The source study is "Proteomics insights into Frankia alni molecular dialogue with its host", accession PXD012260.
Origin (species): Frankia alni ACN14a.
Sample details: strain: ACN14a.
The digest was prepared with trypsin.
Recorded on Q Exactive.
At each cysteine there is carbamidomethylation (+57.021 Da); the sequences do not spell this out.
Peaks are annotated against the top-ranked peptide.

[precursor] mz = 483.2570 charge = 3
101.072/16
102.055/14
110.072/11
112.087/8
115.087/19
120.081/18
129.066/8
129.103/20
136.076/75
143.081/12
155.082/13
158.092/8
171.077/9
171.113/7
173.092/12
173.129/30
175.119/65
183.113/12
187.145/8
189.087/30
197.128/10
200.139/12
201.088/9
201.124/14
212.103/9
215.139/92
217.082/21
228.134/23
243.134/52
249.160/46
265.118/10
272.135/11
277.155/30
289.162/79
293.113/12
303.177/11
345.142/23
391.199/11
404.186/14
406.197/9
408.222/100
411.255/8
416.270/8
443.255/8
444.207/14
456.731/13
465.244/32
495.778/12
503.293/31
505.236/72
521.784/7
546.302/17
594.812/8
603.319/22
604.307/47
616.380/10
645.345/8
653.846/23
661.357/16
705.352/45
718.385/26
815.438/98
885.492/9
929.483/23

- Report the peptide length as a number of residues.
  A total of 13 residues.

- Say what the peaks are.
  175.119: y1 | 661.357: y6 | 718.385: y7 | 815.438: y8 | 408.222: y8^2 | 929.483: y9 | 465.244: y9^2 | 521.784: y10^2 | 603.319: y11^2 | 243.134: b2 | 406.197: b3 | 158.092: y1-NH3 | 272.135: y2-H2O | 456.731: y9-NH3^2 | 215.139: a2 | 155.082: internal PG | 200.139: internal LN-CO | 212.103: internal NP | 228.134: internal LN | 249.160: internal YL-CO | 265.118: internal EY-CO | 277.155: internal YL | 293.113: internal EY | 391.199: internal YLN | 102.055: E immonium | 112.087: R-NH3 immonium | 136.076: Y immonium

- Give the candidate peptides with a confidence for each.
  LEYLNPGGSVKDR
Estimated probability: 99%
Another precursor seems to contribute: SEQVSTLTVTDNR (3+), giving 217.082: b2 | 289.162: y2 | 345.142: b3 | 404.186: y3 | 444.207: b4 | 505.236: y4 | 604.307: y5 | 705.352: y6